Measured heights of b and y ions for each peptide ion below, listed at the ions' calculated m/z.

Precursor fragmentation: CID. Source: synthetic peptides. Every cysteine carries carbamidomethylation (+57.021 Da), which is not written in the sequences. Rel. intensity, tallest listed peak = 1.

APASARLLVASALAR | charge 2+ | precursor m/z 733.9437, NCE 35
1. 240.134|0.038 b3
2. 246.156|0.038 y2
3. 327.166|0.051 b4
4. 334.198|0.038 b7²⁺
5. 344.211|0.025 y7²⁺
6. 359.240|0.051 y3
7. 390.740|0.051 b8²⁺
8. 398.203|0.051 b5
9. 400.753|0.038 y8²⁺
10. 430.277|0.114 y4
11. 440.274|0.101 b9²⁺
12. 457.295|0.025 y9²⁺
13. 475.793|0.051 b10²⁺
14. 517.309|0.190 y5
15. 519.309|0.203 b11²⁺
16. 535.346|0.076 y10²⁺
17. 554.305|0.329 b6
18. 570.864|0.165 y11²⁺
19. 588.346|0.937 y6
20. 611.369|0.089 b13²⁺
21. 614.380|0.316 y12²⁺
22. 646.888|0.114 b14²⁺
23. 649.899|0.089 y13²⁺
24. 667.389|0.177 b7
25. 687.415|0.595 y7
26. 698.425|0.152 y14²⁺
27. 780.473|0.253 b8
28. 800.499|0.709 y8
29. 879.541|0.405 b9
30. 913.583|1.000 y9
31. 950.578|0.240 b10
32. 1037.610|0.165 b11
33. 1069.684|0.025 y10
34. 1108.647|0.443 b12
35. 1221.731|0.329 b13
36. 1227.753|0.025 y12
37. 1292.769|0.696 b14

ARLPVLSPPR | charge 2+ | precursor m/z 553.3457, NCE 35
1. 175.119|0.070 y1
2. 228.146|0.290 b2
3. 272.172|0.030 y2
4. 334.708|0.030 y6²⁺
5. 341.230|0.120 b3
6. 369.224|0.280 y3
7. 383.235|0.120 y7²⁺
8. 417.763|0.030 b8²⁺
9. 438.282|0.030 b4
10. 439.777|0.090 y8²⁺
11. 456.257|0.280 y4
12. 466.290|0.030 b9²⁺
13. 517.827|0.090 y9²⁺
14. 537.351|0.110 b5
15. 569.341|0.290 y5
16. 650.435|0.210 b6
17. 668.409|0.120 y6
18. 737.467|0.540 b7
19. 765.462|1.000 y7
20. 834.520|0.020 b8
21. 878.546|0.620 y8
22. 931.572|0.080 b9

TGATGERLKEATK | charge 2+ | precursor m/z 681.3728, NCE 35
1. 230.114|0.060 b3
2. 248.160|0.060 y2
3. 319.198|0.170 y3
4. 331.161|0.030 b4
5. 448.240|0.150 y4
6. 457.756|0.020 b9²⁺
7. 516.296|0.030 y9²⁺
8. 517.225|0.020 b6
9. 522.278|0.080 b10²⁺
10. 557.796|0.210 b11²⁺
11. 566.820|0.120 y10²⁺
12. 576.335|0.050 y5
13. 602.338|0.090 y11²⁺
14. 608.320|0.280 b12²⁺
15. 630.849|0.030 y12²⁺
16. 673.326|1.000 b7
17. 689.419|0.020 y6
18. 786.410|0.110 b8
19. 845.520|0.110 y7
20. 914.505|0.430 b9
21. 974.563|0.020 y8
22. 1031.584|0.070 y9
23. 1043.548|0.400 b10
24. 1114.585|0.280 b11
25. 1132.632|0.050 y10
26. 1215.633|0.110 b12

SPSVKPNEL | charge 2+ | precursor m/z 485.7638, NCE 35
1. 185.092|0.240 b2
2. 261.145|0.020 y2
3. 272.124|0.030 b3
4. 350.205|0.020 y6²⁺
5. 355.695|0.040 b7²⁺
6. 371.193|0.110 b4
7. 393.721|0.080 y7²⁺
8. 420.217|1.000 b8²⁺
9. 442.248|0.240 y8²⁺
10. 472.240|0.200 y4
11. 499.287|0.030 b5
12. 600.335|0.290 y5
13. 699.404|0.220 y6
14. 710.383|0.180 b7
15. 786.436|0.450 y7
16. 839.426|0.170 b8

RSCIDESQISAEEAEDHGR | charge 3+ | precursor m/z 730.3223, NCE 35
1. 232.140|0.080 y2
2. 242.617|0.010 y4²⁺
3. 244.140|0.020 b2
4. 259.131|0.040 b4²⁺
5. 316.645|0.030 b5²⁺
6. 342.657|0.080 y6²⁺
7. 369.199|0.480 y3
8. 381.166|0.060 b6²⁺
9. 404.171|0.050 b3
10. 407.178|0.090 y7²⁺
11. 424.682|0.110 b7²⁺
12. 471.699|0.070 y8²⁺
13. 484.226|0.250 y4
14. 488.711|0.080 b8²⁺
15. 507.218|0.130 y9²⁺
16. 517.255|0.200 b4
17. 545.253|0.140 b9²⁺
18. 550.734|0.350 y10²⁺
19. 588.769|0.110 b10²⁺
20. 607.276|0.160 y11²⁺
21. 613.269|0.380 y5
22. 624.288|0.070 b11²⁺
23. 632.282|0.370 b5
24. 671.305|0.050 y12²⁺
25. 684.306|0.610 y6
26. 688.809|0.070 b12²⁺
27. 714.821|0.070 y13²⁺
28. 753.330|0.080 b13²⁺
29. 761.325|0.440 b6
30. 779.342|0.170 y14²⁺
31. 788.849|0.060 b14²⁺
32. 813.349|0.570 y7
33. 836.856|0.030 y15²⁺
34. 848.357|0.170 b7
35. 853.370|0.030 b15²⁺
36. 893.398|0.010 y16²⁺
37. 910.884|0.010 b16²⁺
38. 942.391|0.580 y8
39. 973.413|0.010 y17²⁺
40. 976.415|1.000 b8
41. 979.413|0.090 b17²⁺
42. 1007.924|0.110 b18²⁺
43. 1013.428|0.470 y9
44. 1016.929|0.050 y18²⁺
45. 1089.499|0.490 b9
46. 1100.460|0.770 y10
47. 1176.531|0.140 b10
48. 1213.544|0.140 y11
49. 1247.568|0.110 b11
50. 1376.611|0.090 b12
51. 1505.654|0.030 b13
52. 1820.760|0.020 b16

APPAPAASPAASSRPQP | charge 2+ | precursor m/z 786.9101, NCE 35
1. 266.150|0.090 b3
2. 337.187|0.270 b4
3. 341.182|0.030 y3
4. 434.240|0.020 b5
5. 497.283|0.020 y4
6. 505.277|0.070 b6
7. 576.314|0.180 b7
8. 584.315|0.050 y5
9. 616.823|0.020 b14²⁺
10. 618.820|0.510 y13²⁺
11. 654.339|0.030 y14²⁺
12. 663.346|0.180 b8
13. 671.347|0.130 y6
14. 702.865|0.500 y15²⁺
15. 729.378|0.430 b16²⁺
16. 742.384|0.090 y7
17. 751.392|1.000 y16²⁺
18. 760.399|0.010 b9
19. 813.421|0.020 y8
20. 831.436|0.020 b10
21. 902.473|0.040 b11
22. 910.474|0.480 y9
23. 989.505|0.030 b12
24. 997.506|0.280 y10
25. 1068.543|0.120 y11
26. 1076.537|0.020 b13
27. 1139.580|0.030 y12
28. 1232.638|0.070 b14
29. 1236.633|1.000 y13
30. 1307.670|0.070 y14
31. 1404.723|0.370 y15

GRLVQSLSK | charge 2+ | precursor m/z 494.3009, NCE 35
1. 147.113|0.060 y1
2. 214.130|0.070 b2
3. 234.145|0.350 y2
4. 321.190|0.020 b6²⁺
5. 327.214|0.030 b3
6. 347.229|0.070 y3
7. 377.732|0.030 b7²⁺
8. 421.248|0.100 b8²⁺
9. 426.282|0.120 b4
10. 434.261|0.170 y4
11. 465.790|0.060 y8²⁺
12. 554.341|0.250 b5
13. 562.320|0.080 y5
14. 641.373|0.240 b6
15. 661.388|0.090 y6
16. 754.457|1.000 b7
17. 774.472|0.150 y7
18. 841.489|0.610 b8

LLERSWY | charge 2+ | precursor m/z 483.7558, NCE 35
1. 182.081|0.340 y1
2. 227.175|0.280 b2
3. 356.218|0.040 b3
4. 368.160|0.040 y2
5. 370.672|0.040 y5²⁺
6. 393.219|0.190 b6²⁺
7. 427.214|0.100 y6²⁺
8. 455.193|0.050 y3
9. 512.319|0.050 b4
10. 599.351|0.060 b5
11. 611.294|0.120 y4
12. 740.336|1.000 y5
13. 785.430|0.630 b6
14. 853.420|0.150 y6

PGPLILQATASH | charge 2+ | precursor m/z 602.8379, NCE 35
1. 243.109|0.090 y2
2. 252.134|0.060 b3
3. 314.146|0.100 y3
4. 365.218|0.330 b4
5. 415.194|0.150 y4
6. 477.274|0.010 y9²⁺
7. 478.302|0.550 b5
8. 486.231|0.280 y5
9. 525.801|0.750 y10²⁺
10. 554.311|0.090 y11²⁺
11. 591.386|0.160 b6
12. 614.289|0.200 y6
13. 719.445|0.130 b7
14. 727.373|1.000 y7
15. 790.482|0.140 b8
16. 840.457|0.410 y8
17. 891.530|0.100 b9
18. 953.541|0.050 y9
19. 962.567|0.070 b10
20. 1049.599|0.150 b11
21. 1050.594|0.170 y10
22. 1107.616|0.070 y11

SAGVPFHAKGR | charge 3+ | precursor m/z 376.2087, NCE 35
1. 159.076|0.090 b2
2. 216.098|0.020 b3
3. 315.166|0.080 b4
4. 406.730|0.500 y7²⁺
5. 456.264|0.020 y8²⁺
6. 484.775|1.000 y9²⁺
7. 520.293|0.030 y10²⁺

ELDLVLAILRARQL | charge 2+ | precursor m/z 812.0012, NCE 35
1. 243.134|0.016 b2
2. 358.161|0.079 b3
3. 416.262|0.032 y3
4. 470.806|0.032 y8²⁺
5. 471.245|0.079 b4
6. 487.299|0.095 y4
7. 527.348|0.032 y9²⁺
8. 568.856|0.079 b10²⁺
9. 570.313|0.079 b5
10. 576.882|0.238 y10²⁺
11. 633.424|1.000 y11²⁺
12. 643.400|0.032 y5
13. 682.425|0.540 b12²⁺
14. 683.397|0.095 b6
15. 690.938|0.143 y12²⁺
16. 746.454|0.683 b13²⁺
17. 747.480|0.730 y13²⁺
18. 754.435|0.095 b7
19. 756.484|0.397 y6
20. 867.519|0.048 b8
21. 869.568|0.032 y7
22. 940.605|0.063 y8
23. 980.603|0.016 b9
24. 1053.689|0.063 y9
25. 1136.704|0.159 b10
26. 1152.758|0.032 y10
27. 1207.741|0.032 b11
28. 1363.842|0.048 b12

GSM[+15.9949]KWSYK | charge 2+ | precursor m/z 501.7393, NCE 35
1. 147.113|0.056 y1
2. 292.096|0.111 b3
3. 310.176|0.167 y2
4. 397.208|0.333 y3
5. 420.191|0.222 b4
6. 428.687|0.889 b7²⁺
7. 429.713|0.722 y6²⁺
8. 473.229|1.000 y7²⁺
9. 583.287|0.444 y4
10. 606.270|0.111 b5
11. 693.302|0.167 b6
12. 711.382|0.222 y5
13. 856.366|0.500 b7
14. 858.418|0.111 y6

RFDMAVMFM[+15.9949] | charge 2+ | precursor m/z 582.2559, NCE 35
1. 166.053|0.050 y1
2. 313.122|0.580 y2
3. 419.204|0.020 b3
4. 426.199|0.030 b7²⁺
5. 444.162|0.840 y3
6. 499.733|0.050 b8²⁺
7. 543.231|0.150 y4
8. 550.244|0.100 b4
9. 614.268|0.030 y5
10. 621.281|0.160 b5
11. 720.350|1.000 b6
12. 745.308|0.020 y6
13. 851.390|0.800 b7
14. 998.459|0.390 b8